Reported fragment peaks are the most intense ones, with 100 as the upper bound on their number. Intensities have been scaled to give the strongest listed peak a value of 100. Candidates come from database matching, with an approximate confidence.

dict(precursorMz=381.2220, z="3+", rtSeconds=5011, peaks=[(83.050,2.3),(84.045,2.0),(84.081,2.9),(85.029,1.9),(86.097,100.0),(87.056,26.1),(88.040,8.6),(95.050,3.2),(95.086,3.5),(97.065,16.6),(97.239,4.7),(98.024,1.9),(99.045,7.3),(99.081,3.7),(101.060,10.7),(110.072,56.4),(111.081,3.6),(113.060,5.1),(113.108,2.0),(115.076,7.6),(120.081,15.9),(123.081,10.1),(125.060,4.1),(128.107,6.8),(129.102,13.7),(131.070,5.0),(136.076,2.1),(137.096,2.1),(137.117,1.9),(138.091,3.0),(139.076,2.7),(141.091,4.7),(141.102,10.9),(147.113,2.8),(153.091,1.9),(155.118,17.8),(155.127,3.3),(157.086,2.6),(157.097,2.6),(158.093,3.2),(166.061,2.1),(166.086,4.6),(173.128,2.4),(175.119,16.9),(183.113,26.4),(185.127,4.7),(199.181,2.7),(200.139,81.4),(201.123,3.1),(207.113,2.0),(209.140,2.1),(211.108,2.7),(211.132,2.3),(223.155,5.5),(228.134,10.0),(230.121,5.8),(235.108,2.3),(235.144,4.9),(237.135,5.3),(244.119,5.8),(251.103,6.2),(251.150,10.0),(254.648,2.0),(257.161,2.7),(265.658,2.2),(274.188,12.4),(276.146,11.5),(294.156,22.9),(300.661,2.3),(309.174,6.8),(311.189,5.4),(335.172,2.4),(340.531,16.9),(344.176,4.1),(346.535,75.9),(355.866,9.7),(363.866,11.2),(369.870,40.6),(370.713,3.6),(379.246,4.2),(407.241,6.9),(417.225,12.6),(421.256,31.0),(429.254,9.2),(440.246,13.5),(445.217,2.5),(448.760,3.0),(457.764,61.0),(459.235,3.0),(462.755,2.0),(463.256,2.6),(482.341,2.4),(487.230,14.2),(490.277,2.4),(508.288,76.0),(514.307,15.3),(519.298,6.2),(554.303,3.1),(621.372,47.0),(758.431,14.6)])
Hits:
#1 NLRHLTM[Oxidation]IK | high
Mods: oxidation on M7
Elemental formula: C49H88N16O13S
Monoisotopic mass: 1140.6437 Da
Explained intensity: 46%
Bonds covered: 7 of 8
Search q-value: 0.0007
Precursor neutral mass: 1140.644 Da
Peak labels:
mz,ion
84.081,K-17 immonium
86.097,L/I immonium
87.056,a1
110.072,H immonium
129.102,y1-18
147.113,y1
200.139,a2
211.108,b2-17
228.134,b2
254.648,y4^2
309.174,b5-17^2
311.189,y5^2
370.713,y6-18^2
407.241,y3
448.760,y7-18^2
457.764,y7^2
490.277,y4-18
508.288,y4
514.307,y8^2
621.372,y5
758.431,y6

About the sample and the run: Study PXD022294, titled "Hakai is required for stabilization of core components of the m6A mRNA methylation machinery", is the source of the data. Sample organism: Drosophila melanogaster. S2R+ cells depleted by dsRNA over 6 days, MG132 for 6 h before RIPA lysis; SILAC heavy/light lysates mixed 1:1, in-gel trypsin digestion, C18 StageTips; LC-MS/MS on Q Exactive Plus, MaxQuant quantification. Conditions of this sample: strain: S2R+; material: cells; silac mix: Hakai knockdown (heavy) vs lacZ control knockdown (light), forward. The proteins underwent trypsin digestion. The measurements used Q Exactive Plus as the mass spectrometer and HCD for fragmentation.